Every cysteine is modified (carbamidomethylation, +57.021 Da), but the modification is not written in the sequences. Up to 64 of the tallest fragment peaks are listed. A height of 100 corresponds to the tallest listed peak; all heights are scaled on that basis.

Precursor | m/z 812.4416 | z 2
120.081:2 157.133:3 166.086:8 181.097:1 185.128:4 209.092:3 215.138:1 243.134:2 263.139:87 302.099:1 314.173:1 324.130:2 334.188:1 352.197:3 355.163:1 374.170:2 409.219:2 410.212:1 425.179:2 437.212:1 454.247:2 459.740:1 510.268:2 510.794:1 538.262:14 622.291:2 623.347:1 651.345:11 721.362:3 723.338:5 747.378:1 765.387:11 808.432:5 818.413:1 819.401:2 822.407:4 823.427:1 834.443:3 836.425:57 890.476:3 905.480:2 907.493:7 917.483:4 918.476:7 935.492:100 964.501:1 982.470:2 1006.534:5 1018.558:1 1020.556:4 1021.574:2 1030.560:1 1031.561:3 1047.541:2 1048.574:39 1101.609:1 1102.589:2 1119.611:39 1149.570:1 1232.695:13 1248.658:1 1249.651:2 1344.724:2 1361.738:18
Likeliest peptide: ITHGEINAVIALEPF
Estimated confidence: 99%
Alternatives: none
Mods: none
Formula: C75H118N18O22
Error: +1.1 ppm
Intensity explained: 87%
Cleavages seen: 13 of 14
Precursor neutral mass: 1622.869 Da
Peptide ends: one end was not made by the enzyme
Stretches of unproven order: I1-T2
Annotated peaks:
120.081,imm. F
157.133,internal IA-CO
166.086,y1
185.128,internal IA
215.138,b2
243.134,internal EI
263.139,y2
314.173,internal ALE
324.130,internal HGE
334.188,b3-H2O
352.197,b3
374.170,y3-H2O
409.219,b4
425.179,internal THGE
437.212,internal HGEI
459.740,b9-NH3^2
510.268,a5
538.262,b5
623.347,a6
651.345,b6
747.378,b7-H2O
765.387,b7
808.432,a8
818.413,b8-H2O
819.401,b8-NH3
836.425,b8
907.493,a9
917.483,b9-H2O
935.492,b9
1030.560,b10-H2O
1048.574,b10
1101.609,b11-H2O
1102.589,b11-NH3
1119.611,b11
1232.695,b12
1344.724,b13-NH3
1361.738,b13

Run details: Material from Staphylococcus aureus was analysed. Cleavage enzyme: trypsin. MS used: Orbitrap Fusion Lumos.